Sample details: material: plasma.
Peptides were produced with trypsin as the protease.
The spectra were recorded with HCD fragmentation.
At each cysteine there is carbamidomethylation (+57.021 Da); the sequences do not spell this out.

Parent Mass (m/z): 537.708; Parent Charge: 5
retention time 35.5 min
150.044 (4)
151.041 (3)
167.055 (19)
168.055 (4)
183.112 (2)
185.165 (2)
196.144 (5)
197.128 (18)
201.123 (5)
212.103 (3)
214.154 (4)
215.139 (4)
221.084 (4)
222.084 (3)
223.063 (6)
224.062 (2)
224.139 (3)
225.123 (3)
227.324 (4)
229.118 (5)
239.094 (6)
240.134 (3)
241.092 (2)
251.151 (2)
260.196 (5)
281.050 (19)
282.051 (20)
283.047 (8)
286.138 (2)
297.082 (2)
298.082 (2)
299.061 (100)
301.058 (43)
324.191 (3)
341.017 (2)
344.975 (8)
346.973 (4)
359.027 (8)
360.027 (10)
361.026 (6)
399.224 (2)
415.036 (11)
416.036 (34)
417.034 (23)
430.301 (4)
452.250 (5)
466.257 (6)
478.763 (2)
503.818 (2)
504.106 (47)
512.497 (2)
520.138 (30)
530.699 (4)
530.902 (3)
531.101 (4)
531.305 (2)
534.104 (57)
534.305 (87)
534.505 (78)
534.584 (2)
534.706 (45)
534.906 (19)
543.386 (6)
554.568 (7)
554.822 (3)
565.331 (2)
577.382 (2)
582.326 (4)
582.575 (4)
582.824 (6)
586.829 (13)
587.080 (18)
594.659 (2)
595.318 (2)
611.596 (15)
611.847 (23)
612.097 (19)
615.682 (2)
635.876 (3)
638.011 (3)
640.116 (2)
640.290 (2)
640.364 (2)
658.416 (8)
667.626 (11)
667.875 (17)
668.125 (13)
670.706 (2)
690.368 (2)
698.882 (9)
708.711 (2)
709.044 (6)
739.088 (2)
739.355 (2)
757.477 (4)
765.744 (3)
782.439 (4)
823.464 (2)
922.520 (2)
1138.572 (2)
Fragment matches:
- 260.196: y2
- 430.301: y4
- 543.386: y5
- 658.416: y6
- 757.477: y7
- 698.882: y12++
- 466.257: y12+++
- 615.682: y16+++
- 739.088: y19+++
- 690.368: y12-NH3++
- 224.139: b2-H2O
- 225.123: b2-NH3
- 324.191: b3-NH3
- 452.250: b4-H2O
- 565.331: b5-H2O
- 922.520: b8-NH3
- 635.876: b11-H2O++
- 214.154: a2
- 534.104: parent-H2O^5
- 534.305: parent-NH3^5
- 286.138: DIG internal
- 399.224: DIGL internal
- 739.355: PNYHQV internal
- 534.505: parent-NH3^5 isotope
- 534.706: parent-NH3^5 2nd isotope
- 534.906: parent-NH3^5 3rd isotope
Hits:
1. QLVEIEKVVLHPNYHQVDIGLIK, strong, 90%
PTMs: none | Elemental formula: C124H202N32O34 | Cleavages seen: 8 of 22 | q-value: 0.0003